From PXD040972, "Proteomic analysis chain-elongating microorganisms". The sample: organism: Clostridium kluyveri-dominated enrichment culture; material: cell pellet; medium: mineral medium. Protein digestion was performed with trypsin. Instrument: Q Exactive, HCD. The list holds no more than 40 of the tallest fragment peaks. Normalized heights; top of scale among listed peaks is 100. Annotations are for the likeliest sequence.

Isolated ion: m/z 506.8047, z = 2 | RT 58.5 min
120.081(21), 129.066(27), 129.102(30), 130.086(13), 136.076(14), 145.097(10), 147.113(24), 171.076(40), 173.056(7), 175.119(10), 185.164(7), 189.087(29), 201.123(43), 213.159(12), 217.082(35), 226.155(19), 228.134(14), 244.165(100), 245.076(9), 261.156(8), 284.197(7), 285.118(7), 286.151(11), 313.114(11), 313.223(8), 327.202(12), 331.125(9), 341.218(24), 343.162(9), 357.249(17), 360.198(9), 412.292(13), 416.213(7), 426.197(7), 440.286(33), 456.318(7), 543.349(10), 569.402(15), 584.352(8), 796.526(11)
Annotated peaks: y_1 (147.113); y_2 (244.165); y_3 (357.249); y_4 (456.318); y_5 (569.402); y_8 (796.526); b_2 (217.082); b_4 (331.125); y_1-H2O (129.102); y_1-NH3 (130.086); y_2-H2O (226.155); b_4-H2O (313.114); b_5-H2O (426.197); a_2 (189.087); internal GGI (228.134); internal GII (284.197); internal GGII (341.218); internal N(deam)GGI (343.162)
Ranked matches:
1. TN(deam)GGIIVIPK (prob. 0.98)
Monoisotopic mass: 1011.5964 Da
Matched intensity: 54%
Cleavages seen: 7 of 9
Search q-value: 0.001
Order not fixed by the main ion series: T1-N2